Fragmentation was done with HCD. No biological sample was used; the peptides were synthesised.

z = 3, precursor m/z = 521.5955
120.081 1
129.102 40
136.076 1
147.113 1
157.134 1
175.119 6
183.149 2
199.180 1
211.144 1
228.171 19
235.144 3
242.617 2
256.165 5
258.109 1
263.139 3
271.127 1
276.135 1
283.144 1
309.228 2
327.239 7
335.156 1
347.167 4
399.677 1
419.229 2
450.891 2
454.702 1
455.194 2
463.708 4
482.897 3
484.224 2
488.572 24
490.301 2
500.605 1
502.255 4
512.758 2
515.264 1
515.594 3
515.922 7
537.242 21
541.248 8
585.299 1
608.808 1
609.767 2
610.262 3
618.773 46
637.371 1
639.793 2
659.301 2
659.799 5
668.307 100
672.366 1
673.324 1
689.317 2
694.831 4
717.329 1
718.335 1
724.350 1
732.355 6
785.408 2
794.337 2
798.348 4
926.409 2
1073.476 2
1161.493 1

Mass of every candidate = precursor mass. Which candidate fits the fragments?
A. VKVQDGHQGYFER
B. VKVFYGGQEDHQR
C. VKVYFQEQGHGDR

Answer: C, VKVYFQEQGHGDR. Ion matches (b and y): 7 for A, 10 for B and 22 for C.

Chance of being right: 0.99
Interpreted peaks:
120.081 → immonium F
136.076 → immonium Y
175.119 → y1
211.144 → b2-NH3
228.171 → b2
235.144 → int VY-CO
242.617 → y4++
258.109 → int QE
263.139 → int VY
271.127 → y5++
276.135 → int FQ
309.228 → b3-H2O
327.239 → b3
335.156 → y6++
347.167 → y3
399.677 → y7++
454.702 → y8-H2O++
455.194 → y8-NH3++
463.708 → y8++
484.224 → y4
488.572 → y12+++
490.301 → b4
515.594 → precursor-H2O+++
515.922 → precursor-NH3+++
537.242 → y9++
541.248 → y5
608.808 → b10++
609.767 → y10-H2O++
610.262 → y10-NH3++
618.773 → y10++
637.371 → b5
659.301 → y11-H2O++
659.799 → y11-NH3++
668.307 → y11++
694.831 → b12++
732.355 → y12++
798.348 → y7
926.409 → y8
1073.476 → y9